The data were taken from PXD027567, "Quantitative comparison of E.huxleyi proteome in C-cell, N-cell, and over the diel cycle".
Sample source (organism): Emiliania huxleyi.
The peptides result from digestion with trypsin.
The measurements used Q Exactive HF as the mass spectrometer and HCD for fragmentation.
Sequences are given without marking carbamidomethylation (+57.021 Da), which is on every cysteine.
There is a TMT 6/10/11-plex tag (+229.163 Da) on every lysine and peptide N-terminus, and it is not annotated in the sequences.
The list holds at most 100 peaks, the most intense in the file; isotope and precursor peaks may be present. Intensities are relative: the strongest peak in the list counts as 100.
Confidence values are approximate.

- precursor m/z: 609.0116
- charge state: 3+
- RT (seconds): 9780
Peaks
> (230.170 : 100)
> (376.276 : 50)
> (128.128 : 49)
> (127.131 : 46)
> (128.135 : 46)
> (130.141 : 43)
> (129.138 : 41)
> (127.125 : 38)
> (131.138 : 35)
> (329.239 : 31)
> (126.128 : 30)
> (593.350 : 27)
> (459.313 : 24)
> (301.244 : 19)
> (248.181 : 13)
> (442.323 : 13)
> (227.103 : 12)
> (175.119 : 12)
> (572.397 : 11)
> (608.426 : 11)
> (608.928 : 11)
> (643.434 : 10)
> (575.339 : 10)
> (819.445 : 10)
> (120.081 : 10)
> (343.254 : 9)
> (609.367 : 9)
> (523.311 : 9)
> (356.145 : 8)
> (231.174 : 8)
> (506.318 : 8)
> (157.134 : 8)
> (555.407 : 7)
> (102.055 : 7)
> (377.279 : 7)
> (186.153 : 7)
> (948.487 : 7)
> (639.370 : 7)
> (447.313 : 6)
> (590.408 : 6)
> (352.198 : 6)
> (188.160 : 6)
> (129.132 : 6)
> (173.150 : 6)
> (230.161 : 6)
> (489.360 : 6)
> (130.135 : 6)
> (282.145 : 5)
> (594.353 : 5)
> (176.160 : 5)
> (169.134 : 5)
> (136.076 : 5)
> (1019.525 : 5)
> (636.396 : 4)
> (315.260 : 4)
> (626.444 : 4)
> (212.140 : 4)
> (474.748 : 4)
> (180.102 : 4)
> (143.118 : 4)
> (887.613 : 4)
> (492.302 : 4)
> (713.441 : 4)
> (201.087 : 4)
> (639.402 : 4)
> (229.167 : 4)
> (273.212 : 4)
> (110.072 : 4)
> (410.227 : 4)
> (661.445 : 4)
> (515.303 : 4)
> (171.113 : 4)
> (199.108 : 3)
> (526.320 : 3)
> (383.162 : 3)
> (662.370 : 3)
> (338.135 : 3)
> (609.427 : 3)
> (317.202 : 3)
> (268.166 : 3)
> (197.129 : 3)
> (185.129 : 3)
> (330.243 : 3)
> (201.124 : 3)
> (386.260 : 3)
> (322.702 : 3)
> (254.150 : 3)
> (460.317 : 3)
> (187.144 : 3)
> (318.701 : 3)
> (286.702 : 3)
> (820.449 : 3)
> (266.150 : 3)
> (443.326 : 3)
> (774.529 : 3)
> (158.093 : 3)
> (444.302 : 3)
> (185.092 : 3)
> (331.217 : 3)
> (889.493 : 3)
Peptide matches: {"LYSPEEAVALM(ox)K": "confident, 99%"}
PTMs: oxidation on M11
Elemental formula: C77[13C]8H139N15[15N]2O24S
Matched intensity: 65%
Bonds covered: 9 of 11
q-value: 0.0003
Order taken from the database: P4-E5, V8-A9
Annotated peaks: Imm-E 102.055; tag reporter 126.128; tag reporter 127.125; tag reporter 127.131; tag reporter 128.128; tag reporter 128.135; tag reporter 129.132; tag reporter 129.138; tag reporter 130.135; tag reporter 130.141; tag reporter 131.138; Imm-Y 136.076; cleaved tag 230.170; cleaved tag iso1 231.174; y3-CH4SO(2+) 286.702; a1 315.260; y3(2+) 318.701; internal PEE-H2O 338.135; b1 343.254; internal PEE 356.145; y1 376.276; y1 iso1 377.279; y2-CH4SO 459.313; y2-CH4SO iso1 460.317; b2 506.318; y2 523.311; y3-CH4SO 572.397; b3-H2O 575.339; b3 593.350; b3 iso1 594.353; y3 636.396; y4-CH4SO 643.434; b5 819.445; b5 iso1 820.449; b6 948.487; b7 1019.525